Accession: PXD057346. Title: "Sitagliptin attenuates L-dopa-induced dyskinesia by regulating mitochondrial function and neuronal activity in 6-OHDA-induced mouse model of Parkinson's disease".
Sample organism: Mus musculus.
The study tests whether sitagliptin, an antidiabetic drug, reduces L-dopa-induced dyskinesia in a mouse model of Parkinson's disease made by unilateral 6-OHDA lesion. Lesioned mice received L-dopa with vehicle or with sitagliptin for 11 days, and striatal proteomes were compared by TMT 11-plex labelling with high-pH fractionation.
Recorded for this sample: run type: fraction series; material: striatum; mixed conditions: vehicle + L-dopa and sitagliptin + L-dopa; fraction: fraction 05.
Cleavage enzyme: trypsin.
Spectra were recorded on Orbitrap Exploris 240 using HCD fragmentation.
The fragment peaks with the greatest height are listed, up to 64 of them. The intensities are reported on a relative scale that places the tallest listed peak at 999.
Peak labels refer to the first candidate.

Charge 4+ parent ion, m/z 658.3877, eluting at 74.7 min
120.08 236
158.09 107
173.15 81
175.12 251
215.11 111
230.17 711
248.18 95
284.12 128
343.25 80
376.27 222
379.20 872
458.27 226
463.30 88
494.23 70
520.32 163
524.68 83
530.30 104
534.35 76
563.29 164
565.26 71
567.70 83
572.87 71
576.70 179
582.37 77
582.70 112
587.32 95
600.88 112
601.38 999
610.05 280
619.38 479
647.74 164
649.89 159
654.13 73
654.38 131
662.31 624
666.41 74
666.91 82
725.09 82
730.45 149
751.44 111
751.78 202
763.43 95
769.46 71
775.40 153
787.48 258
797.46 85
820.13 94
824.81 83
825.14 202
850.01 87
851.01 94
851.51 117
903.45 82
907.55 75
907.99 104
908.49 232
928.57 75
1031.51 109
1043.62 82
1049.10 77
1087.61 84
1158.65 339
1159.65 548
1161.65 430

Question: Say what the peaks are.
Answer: 175.12 (y1 +R) | 379.20 (y3 +FG) | 494.23 (y4 +D) | 565.26 (y5 +A) | 662.31 (y6 +P) | 775.40 (y7 +L) | 903.45 (y8 +Q) | 1031.51 (y9 +Q) | 725.09 (y15 3+) | 763.43 (y16 3+ +D) | 343.25 (b1 +[+229.1629]-L) | 458.27 (b2 +D) | 576.70 (b9 3+) | 928.57 (b10 2+ +Q) | 619.38 (b10 3+) | 751.44 (b14 3+) | 158.09 (y1-NH3) | 215.11 (y2-NH3) | 654.13 (prec-NH3 4+) | 284.12 (internal-PAD) | 120.08 (immonium F) | 230.17 (tag ion) | 654.38 (prec-NH3 4+ isotope) | 751.78 (b14 3+ isotope)

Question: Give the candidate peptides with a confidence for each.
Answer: [+229.1629]-LDLSK[+229.1629]NK[+229.1629]LQQLPADFGR (prob. 0.99)